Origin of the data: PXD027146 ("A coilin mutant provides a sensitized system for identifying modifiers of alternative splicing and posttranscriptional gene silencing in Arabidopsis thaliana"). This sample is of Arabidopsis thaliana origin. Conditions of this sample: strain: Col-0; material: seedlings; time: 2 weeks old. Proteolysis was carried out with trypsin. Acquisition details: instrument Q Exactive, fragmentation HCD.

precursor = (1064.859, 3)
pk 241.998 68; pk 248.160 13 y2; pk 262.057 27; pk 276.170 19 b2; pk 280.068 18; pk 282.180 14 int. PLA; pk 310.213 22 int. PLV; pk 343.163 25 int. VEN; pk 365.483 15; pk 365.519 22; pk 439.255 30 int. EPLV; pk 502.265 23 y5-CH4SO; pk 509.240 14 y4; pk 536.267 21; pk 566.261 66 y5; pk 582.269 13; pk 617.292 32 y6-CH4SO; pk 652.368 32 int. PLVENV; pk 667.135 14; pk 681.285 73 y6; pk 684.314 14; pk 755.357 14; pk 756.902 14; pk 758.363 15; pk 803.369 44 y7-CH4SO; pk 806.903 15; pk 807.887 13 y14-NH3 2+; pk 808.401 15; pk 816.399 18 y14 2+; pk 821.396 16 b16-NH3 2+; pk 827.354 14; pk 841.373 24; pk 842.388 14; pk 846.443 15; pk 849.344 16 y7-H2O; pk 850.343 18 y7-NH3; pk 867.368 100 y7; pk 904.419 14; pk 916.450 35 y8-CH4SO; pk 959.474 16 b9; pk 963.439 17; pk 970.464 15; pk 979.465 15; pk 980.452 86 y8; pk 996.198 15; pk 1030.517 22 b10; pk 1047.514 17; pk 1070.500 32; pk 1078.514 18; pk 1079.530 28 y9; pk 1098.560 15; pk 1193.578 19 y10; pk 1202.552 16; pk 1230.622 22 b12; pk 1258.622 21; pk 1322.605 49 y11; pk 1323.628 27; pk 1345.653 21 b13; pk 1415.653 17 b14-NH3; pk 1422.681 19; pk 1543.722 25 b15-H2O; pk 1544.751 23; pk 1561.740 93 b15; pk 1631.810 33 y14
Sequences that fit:
  FKPLAGTDEASLDSEPLVENVLWN[+0.9840]GNM[+15.9949]TK | high
Modified residues: deamidation on N24 and oxidation on M27
Explained intensity: 63%
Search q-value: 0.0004
Organism: Arabidopsis thaliana
Neutral mass: 3191.555 Da